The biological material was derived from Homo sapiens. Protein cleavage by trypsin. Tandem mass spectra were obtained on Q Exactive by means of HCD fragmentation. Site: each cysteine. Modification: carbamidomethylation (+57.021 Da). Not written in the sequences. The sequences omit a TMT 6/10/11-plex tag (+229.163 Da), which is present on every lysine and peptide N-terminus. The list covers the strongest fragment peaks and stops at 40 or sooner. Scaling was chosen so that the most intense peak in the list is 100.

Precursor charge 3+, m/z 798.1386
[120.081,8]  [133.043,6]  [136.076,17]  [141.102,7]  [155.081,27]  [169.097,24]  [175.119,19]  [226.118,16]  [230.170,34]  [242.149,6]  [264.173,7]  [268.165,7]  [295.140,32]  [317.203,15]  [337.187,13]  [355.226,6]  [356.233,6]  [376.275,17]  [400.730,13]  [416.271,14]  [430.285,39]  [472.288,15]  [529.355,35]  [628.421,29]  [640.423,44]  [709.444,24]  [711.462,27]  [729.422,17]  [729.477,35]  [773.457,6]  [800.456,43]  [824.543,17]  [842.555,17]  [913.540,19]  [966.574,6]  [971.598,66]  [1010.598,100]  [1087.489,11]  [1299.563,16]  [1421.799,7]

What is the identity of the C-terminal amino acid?
Arginine, symbol R.

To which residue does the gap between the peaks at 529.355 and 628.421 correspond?
The match is valine (V): gap 99.066, residue mass 99.068.

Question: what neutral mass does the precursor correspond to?
2391.394 Da, which is the difference m/z − 1.00728 multiplied by 3.

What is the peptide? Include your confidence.
SVLVTIEPAGSVPALGVTPTVR
Reliability: near certain

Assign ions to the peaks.
- int(PA-CO), 141.10
- int(PA), 169.10
- y1, 175.12
- int(PAG), 226.12
- tag ion, 230.17
- int(ALG), 242.15
- int(VPA), 268.17
- b1, 317.20
- b2, 416.27
- y4, 472.29
- b3, 529.36
- b4, 628.42
- b5-H2O, 711.46
- y7, 729.42
- b5, 729.48
- b6-H2O, 824.54
- b6, 842.56
- y9, 913.54
- b7, 971.60
- y10, 1010.60
- y15, 1421.80

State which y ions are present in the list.
y1, y4, y7, y9, y10 and y15.

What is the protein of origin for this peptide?
Basement membrane-specific heparan sulfate proteoglycan core protein (HSPG2, P98160), residues 2419 to 2440.

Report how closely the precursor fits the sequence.
A theoretical m/z of 798.1386 puts the error at 0.0 ppm.

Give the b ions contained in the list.
b1, b2, b3, b4, b5, b6 and b7.